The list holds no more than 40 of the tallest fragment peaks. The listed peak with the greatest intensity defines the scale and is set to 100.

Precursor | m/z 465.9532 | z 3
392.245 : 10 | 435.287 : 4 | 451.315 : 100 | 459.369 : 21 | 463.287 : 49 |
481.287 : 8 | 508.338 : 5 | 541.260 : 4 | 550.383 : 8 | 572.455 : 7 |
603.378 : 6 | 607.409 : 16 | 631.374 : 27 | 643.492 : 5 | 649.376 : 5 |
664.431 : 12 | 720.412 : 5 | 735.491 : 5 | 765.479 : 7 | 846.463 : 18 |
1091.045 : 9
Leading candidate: [+304.2071]-SAPATGGVK[+304.2071]
P(correct): 99%
Modifications: a TMTpro tag on the N-terminus and a TMTpro tag on K9
Formula: C49[13C]14H108N12[15N]4O18
Precursor error: -0.1 ppm
Share of listed intensity explained: 77%
Bond coverage: 7 of 8
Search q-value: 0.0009
Neutral mass: 1394.838 Da
Order not shown by the fragments: P3-A4
Fragment matches:
| m/z | ion |
|---|---|
| 392.25 | b1 |
| 435.29 | a2 |
| 451.32 | y1 |
| 463.29 | b2 |
| 550.38 | y2 |
| 603.38 | a4 |
| 607.41 | y3 |
| 631.37 | b4 |
| 664.43 | y4 |
| 765.48 | y5 |
| 846.46 | b7 |

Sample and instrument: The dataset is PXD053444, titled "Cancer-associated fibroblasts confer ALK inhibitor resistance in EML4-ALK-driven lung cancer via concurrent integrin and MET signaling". Sample: Homo sapiens. Experimental condition: run type: fraction series; extract: whole proteome (no phospho-enrichment); tmt channels: vehicle (DMSO) or ALK inhibitor (AL1), monoculture or coculture with fibroblasts, 4 replicates each; fraction: 16. Peptides were produced with trypsin as the protease. The instrument used was Q Exactive.